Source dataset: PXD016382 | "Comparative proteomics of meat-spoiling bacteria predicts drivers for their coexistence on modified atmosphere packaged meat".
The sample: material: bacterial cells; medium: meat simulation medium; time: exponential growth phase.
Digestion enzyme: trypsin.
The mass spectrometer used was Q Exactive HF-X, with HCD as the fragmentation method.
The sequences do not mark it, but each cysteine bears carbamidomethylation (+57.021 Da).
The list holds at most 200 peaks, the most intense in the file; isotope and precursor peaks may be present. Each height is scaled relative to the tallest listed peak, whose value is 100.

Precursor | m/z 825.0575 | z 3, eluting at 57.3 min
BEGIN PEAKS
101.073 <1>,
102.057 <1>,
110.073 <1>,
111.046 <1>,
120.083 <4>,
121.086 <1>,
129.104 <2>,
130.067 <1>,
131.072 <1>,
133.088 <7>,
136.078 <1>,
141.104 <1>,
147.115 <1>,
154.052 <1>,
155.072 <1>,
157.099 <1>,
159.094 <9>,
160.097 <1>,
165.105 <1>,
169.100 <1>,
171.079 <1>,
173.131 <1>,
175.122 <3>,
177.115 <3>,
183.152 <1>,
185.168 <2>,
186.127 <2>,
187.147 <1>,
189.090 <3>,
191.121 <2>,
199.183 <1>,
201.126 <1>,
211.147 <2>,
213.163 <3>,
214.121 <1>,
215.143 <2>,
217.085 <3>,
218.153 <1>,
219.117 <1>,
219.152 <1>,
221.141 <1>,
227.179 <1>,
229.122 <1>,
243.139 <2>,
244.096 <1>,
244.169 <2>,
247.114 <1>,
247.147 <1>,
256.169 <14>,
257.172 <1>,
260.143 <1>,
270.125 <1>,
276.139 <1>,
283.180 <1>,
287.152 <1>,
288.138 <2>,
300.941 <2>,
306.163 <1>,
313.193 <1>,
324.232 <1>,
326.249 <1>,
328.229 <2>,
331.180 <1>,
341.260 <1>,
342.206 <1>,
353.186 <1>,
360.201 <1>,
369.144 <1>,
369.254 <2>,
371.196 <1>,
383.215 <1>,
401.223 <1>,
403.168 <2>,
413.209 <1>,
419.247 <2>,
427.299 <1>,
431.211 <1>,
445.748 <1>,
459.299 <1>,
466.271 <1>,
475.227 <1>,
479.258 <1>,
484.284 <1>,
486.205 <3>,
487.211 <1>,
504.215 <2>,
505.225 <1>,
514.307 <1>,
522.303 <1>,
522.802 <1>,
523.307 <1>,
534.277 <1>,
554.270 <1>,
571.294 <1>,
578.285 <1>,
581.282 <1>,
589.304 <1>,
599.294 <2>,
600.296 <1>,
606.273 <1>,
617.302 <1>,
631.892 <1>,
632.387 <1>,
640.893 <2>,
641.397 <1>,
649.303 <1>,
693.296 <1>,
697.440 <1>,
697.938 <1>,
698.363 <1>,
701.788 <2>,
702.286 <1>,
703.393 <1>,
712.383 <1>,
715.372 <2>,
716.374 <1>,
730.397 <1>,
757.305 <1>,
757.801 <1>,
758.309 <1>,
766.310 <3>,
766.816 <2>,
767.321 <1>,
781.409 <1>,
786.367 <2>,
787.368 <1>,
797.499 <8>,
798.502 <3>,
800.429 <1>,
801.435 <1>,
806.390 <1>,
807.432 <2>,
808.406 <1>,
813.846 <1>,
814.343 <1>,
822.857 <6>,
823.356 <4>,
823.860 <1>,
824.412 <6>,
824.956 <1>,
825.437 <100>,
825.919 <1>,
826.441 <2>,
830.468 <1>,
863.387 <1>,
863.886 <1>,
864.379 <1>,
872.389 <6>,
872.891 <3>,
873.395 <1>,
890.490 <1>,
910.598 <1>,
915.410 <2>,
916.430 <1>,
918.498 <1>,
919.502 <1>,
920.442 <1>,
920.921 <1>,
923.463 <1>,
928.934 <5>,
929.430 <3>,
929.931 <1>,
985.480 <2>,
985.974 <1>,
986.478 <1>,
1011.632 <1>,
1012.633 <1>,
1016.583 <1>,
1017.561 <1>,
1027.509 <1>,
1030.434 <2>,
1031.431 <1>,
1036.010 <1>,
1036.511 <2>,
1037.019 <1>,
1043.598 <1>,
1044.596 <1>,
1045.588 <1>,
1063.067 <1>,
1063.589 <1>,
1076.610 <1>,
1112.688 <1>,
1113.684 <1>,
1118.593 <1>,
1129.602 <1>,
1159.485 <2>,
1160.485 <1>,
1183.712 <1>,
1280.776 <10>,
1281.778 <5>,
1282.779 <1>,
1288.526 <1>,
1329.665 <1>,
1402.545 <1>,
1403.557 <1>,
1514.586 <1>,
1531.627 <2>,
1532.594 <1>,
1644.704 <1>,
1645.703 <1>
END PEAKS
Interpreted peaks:
ion	m/z
Imm-E	102.06
Imm-H	110.07
Imm-W	159.09
Imm-W 13C	160.10
y1	175.12
a2	189.09
b2	217.09
y2	306.16
int. LLV	326.25
int. TLL	328.23
int. VIE	342.21
int. WTL-H2O	383.22
int. WTL	401.22
b3	403.17
y3	419.25
int. TLLV	427.30
b4-H2O	486.21
b4-H2O 13C	487.21
b4	504.22
int. WTLL	514.31
y4	534.28
a5	589.30
b5-H2O	599.29
b5-H2O 13C	600.30
b5	617.30
y5	649.30
y11++	701.79
y11++ 13C	702.29
b6-H2O	712.38
y12-H2O++	757.31
y12-NH3++	757.80
y12-NH3++ 13C	758.31
y12++	766.31
y12++ 13C	766.82
y12++ 13C2	767.32
y6	786.37
y6 13C	787.37
y13-H2O++	813.85
y13-NH3++	814.34
y13++	822.86
y13++ 13C	823.36
y13++ 13C2	823.86
y14-H2O++	863.39
y14-NH3++	863.89
y14++	872.39
y14++ 13C	872.89
y14++ 13C2	873.40
y7	915.41
y15++	928.93
y15++ 13C	929.43
y15++ 13C2	929.93
y16++	985.48
y16++ 13C	985.97
y16++ 13C2	986.48
y8	1030.43
y8 13C	1031.43
y17++	1036.01
y17++ 13C	1036.51
y17++ 13C2	1037.02
y9	1159.49
y9 13C	1160.49
y10	1288.53
y12-NH3	1514.59
y12	1531.63
y13	1644.70
y13 13C	1645.70
Match: SEWTLLVIENEEDEHDDLMR, probability 99%
PTMs: none
Molecular formula: C105H161N27O40S
Mass error: +15.8 ppm
Explained intensity: 29%
Cleavages seen: 18 of 19
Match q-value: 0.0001
Protein: histidine kinase (kdpD, A0A1D2KNF9)
Taxon: Brochothrix thermosphacta
Measured neutral mass: 2472.151 Da
Residues whose order the peaks leave open: S1-E2
Looks chimeric with: GVVLPATTIPLQLQAK, charge 2, m/z 825.02; its peaks: y1 147.12, b2 157.10, y2 218.15, b3 256.17, b4 369.25, y4 459.30, y7 797.50, y9 1011.63, y10 1112.69, y11 1183.71, y12 1280.78